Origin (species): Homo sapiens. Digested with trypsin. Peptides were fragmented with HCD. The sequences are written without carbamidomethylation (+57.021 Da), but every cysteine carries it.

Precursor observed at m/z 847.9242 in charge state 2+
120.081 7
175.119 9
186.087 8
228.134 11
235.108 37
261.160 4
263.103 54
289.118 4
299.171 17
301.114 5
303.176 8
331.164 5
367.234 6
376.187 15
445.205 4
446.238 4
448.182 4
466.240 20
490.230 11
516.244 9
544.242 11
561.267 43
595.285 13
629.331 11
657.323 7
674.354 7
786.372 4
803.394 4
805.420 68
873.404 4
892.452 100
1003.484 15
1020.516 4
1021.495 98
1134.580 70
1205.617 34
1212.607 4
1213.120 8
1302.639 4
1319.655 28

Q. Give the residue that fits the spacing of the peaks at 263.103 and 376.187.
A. The gap equals 113.084 and corresponds to leucine or isoleucine (L/I), which has a residue mass of 113.084.

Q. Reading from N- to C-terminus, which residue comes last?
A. R, arginine.

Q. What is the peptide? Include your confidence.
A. DFLNALQ[Deamidated]SPIEYQR
Confidence: 0.99
Not ruled out: nothing close

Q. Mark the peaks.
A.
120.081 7 F immonium
175.119 9 y1
186.087 8 internal-NA
228.134 11 internal-LN
235.108 37 a2
261.160 4 internal-FL
263.103 54 b2
289.118 4 ?
299.171 17 internal-LNA
301.114 5 ?
303.176 8 y2
331.164 5 ?
367.234 6 ?
376.187 15 b3
445.205 4 ?
446.238 4 internal-FLNA
448.182 4 ?
466.240 20 y3
490.230 11 b4
516.244 9 ?
544.242 11 b5-NH3
561.267 43 b5
595.285 13 y4
629.331 11 ?
657.323 7 b6-NH3
674.354 7 b6
786.372 4 b7-NH3
803.394 4 b7
805.420 68 y6
873.404 4 b8-NH3
892.452 100 y7
1003.484 15 y8-H2O
1020.516 4 ?
1021.495 98 y8
1134.580 70 y9
1205.617 34 y10
1212.607 4 ?
1213.120 8 ?
1302.639 4 y11-NH3
1319.655 28 y11

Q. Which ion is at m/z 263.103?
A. It is b2 at m/z 263.103: the first 2 residues (DF), charge 1+.

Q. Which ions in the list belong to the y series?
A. y1, y2, y3, y4, y6, y7, y8, y9, y10 and y11.

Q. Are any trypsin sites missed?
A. No missed sites.